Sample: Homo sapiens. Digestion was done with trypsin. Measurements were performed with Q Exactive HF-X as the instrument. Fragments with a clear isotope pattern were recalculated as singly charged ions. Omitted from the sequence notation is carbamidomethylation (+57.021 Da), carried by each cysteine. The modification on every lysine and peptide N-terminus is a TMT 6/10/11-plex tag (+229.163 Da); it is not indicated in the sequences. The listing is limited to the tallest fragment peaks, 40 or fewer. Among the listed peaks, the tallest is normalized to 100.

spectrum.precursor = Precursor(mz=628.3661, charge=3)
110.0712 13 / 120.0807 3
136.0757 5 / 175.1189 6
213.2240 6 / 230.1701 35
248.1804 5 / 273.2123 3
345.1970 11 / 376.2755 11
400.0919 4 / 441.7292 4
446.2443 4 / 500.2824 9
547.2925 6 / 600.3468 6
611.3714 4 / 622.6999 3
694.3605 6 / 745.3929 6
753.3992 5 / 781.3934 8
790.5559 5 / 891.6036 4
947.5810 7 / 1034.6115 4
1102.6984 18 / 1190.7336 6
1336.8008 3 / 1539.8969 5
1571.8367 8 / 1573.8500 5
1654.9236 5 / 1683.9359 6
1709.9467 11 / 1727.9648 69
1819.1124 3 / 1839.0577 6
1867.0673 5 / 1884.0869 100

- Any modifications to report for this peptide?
  No, none to report.

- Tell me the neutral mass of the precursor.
  1882.076 Da, where the mass equals 3 times (m/z − 1.00728).

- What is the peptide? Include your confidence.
  DTTFSPNTGKK
Estimated confidence: 99%
Other possibilities: n/a

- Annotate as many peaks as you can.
  120.0807 -> immonium F, 230.1701 -> tag ion, 345.1970 -> b1, 376.2755 -> y1, 446.2443 -> b2, 547.2925 -> b3, 694.3605 -> b4, 753.3992 -> a5, 781.3934 -> b5, 790.5559 -> y3, 891.6036 -> y4, 1102.6984 -> y6, 1336.8008 -> y8

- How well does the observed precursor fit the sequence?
  By calculation the m/z is 628.3662, which means an error of -0.2 ppm.

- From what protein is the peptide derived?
  Non-selective voltage-gated ion channel VDAC2 (VDAC2, P45880), residues 111 to 121.

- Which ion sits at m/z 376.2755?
  You are looking at y1 at m/z 376.2755, which corresponds to the last residue (K), charge 1+.